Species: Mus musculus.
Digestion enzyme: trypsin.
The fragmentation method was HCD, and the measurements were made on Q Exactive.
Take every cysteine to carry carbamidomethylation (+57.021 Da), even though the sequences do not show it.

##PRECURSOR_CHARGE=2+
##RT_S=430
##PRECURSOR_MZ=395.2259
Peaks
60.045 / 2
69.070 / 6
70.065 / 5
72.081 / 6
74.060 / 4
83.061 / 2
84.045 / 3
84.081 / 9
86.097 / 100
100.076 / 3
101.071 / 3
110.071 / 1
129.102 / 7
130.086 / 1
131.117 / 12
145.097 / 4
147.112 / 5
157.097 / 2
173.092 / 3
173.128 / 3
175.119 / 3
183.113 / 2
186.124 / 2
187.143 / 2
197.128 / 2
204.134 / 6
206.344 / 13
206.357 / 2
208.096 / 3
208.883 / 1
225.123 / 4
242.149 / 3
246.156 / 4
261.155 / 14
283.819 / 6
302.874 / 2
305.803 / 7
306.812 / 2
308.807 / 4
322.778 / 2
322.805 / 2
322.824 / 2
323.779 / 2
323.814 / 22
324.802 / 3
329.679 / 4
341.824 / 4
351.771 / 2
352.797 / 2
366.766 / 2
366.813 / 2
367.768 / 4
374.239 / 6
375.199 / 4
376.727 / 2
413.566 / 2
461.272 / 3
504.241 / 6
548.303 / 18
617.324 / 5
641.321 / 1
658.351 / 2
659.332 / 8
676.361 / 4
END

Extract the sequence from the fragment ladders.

For precursor m/z 395.2259 and charge 2+: neutral mass 788.437 Da.

The y ladder begins at 19.018 (water plus a proton) and is read from the C-terminus:
y1 147.112: +128.094 = K
y2 204.134: +57.022 = G
y3 261.155: +57.021 = G
y4 374.239: +113.084 = L/I
y5 461.272: +87.033 = S
y6 548.303: +87.031 = S
y7 676.361: +128.058 = Q
Gap between the last y ion and the whole peptide (MH+): 113.08 = L/I

Sequence matched: IQSSLGGK (theoretical mass 788.439 Da). Caveat: nothing in these steps tells L from I.

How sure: very strong, 99%
Fragment assignments:
60.045 Imm-S
84.045 Imm-Q-NH3
84.081 Imm-K-NH3
86.097 Imm-L/I
101.071 Imm-Q
129.102 y1-H2O
130.086 y1-NH3
147.112 y1
186.124 y2-H2O
204.134 y2
225.123 b2-NH3
242.149 b2
261.155 y3
329.679 y7-H2O++
374.239 y4
461.272 y5
548.303 y6
658.351 y7-H2O
659.332 y7-NH3
676.361 y7